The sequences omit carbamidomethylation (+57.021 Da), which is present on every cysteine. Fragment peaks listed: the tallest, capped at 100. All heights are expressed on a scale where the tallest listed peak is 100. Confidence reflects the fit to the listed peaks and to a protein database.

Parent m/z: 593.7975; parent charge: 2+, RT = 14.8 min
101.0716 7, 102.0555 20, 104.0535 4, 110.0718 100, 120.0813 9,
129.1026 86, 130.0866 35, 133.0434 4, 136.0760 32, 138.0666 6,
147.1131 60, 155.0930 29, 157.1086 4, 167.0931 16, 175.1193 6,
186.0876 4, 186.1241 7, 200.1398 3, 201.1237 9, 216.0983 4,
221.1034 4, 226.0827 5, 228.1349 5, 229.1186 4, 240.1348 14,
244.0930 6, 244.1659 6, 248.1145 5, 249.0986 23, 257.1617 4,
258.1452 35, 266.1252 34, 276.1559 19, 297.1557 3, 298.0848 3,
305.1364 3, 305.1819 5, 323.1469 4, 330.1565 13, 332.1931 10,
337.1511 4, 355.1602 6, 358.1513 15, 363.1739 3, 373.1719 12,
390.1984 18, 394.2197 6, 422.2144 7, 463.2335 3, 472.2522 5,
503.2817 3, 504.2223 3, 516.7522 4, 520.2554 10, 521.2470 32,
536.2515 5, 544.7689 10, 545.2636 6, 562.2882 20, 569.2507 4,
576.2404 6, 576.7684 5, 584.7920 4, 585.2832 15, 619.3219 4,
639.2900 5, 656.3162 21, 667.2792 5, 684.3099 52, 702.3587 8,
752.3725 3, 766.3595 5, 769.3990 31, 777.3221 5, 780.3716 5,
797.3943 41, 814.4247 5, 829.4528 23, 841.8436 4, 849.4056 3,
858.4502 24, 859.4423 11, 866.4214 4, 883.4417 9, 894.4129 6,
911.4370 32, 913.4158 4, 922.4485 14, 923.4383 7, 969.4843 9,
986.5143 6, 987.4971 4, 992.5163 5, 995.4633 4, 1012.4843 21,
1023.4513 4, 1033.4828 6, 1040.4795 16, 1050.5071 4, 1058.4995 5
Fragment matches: {"102.0555": "imm(E)", "129.1026": "y1-H2O", "130.0866": "y1-NH3", "136.0760": "imm(Y)", "147.1131": "y1", "258.1452": "y2-H2O", "276.1559": "y2", "373.1719": "y3-NH3", "390.1984": "y3", "503.2817": "y4", "504.2223": "b4-NH3", "521.2470": "b4", "584.7920": "p-H2O++", "585.2832": "p-NH3++", "656.3162": "a5", "667.2792": "b5-NH3", "684.3099": "b5", "769.3990": "a6", "780.3716": "b6-NH3", "797.3943": "b6", "849.4056": "y7-H2O", "883.4417": "a7", "894.4129": "b7-NH3", "911.4370": "b7", "1012.4843": "a8", "1023.4513": "b8-NH3", "1040.4795": "b8"}
Match: RYSNYLNEK
Conf.: secure
Other candidates: none in contention
PTMs: none
Chemical formula: C52H79N15O17
Calculated mass: 1185.5778 Da
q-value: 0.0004
Protein: Phosphatidylinositol-binding clathrin assembly protein LAP-like (LOC116291322, A0A6P8HNZ9)
Location: 123-131
Order not shown by the fragments: R1-N4

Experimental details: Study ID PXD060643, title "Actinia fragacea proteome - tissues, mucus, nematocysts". The sample derives from Actinia fragacea. The sample: extract: SDT buffer protein extract, trypsin digest. The protease here was trypsin. Spectra from Q Exactive HF, fragmentation method HCD.